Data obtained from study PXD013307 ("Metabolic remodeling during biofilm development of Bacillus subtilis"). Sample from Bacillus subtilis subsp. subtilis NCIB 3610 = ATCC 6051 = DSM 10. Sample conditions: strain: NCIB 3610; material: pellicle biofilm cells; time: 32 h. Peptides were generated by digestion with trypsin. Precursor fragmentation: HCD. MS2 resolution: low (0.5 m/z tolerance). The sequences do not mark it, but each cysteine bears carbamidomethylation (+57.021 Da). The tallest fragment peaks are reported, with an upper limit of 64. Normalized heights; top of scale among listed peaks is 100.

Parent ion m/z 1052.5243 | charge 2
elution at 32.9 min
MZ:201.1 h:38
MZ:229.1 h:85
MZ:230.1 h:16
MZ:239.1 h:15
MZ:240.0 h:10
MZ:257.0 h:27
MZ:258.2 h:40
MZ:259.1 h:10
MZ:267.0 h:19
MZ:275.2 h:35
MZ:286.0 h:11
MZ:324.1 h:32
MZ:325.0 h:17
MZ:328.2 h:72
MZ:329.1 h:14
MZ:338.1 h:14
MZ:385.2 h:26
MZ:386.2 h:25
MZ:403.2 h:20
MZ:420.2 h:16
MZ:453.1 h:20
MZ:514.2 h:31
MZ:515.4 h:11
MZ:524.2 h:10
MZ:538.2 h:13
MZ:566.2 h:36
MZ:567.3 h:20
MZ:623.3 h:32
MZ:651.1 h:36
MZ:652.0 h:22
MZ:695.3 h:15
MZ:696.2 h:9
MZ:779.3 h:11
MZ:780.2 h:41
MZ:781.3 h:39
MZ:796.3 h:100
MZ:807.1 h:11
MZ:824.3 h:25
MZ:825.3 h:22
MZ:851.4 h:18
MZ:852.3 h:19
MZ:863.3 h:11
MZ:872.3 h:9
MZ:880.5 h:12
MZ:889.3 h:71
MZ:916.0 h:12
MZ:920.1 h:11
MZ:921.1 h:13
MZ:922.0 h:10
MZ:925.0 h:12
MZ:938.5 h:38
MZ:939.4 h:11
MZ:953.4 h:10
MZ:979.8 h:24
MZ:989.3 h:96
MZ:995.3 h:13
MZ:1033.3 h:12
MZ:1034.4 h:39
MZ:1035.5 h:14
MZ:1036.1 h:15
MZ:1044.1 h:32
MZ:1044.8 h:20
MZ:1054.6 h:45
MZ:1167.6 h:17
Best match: DIVWHEASITKEEYQQK (99%)
Mods: none | Formula: C94H142N24O31 | Monoisotopic mass: 2103.0273 Da | Explained intensity: 47% | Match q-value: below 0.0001 | From protein: Probable adenylyl-sulfate kinase (cysC, O34577) | Location: 5-21 | Organism: Bacillus subtilis | Neutral mass: 2103.034 Da | Residues the ladder does not order: S8-K11, Q16-K17
Matched peaks:
- 275.2: y2
- 403.2: y3
- 566.2: y4
- 695.3: y5
- 824.3: y6
- 796.3: y13++
- 889.3: y14++
- 995.3: y16++
- 229.1: b2
- 328.2: b3
- 514.2: b4
- 651.1: b5
- 780.2: b6
- 851.4: b7
- 257.0: y2-H2O
- 385.2: y3-H2O
- 1033.3: b9-H2O
- 201.1: a2
- 623.3: a5
- 938.5: y15++ or b8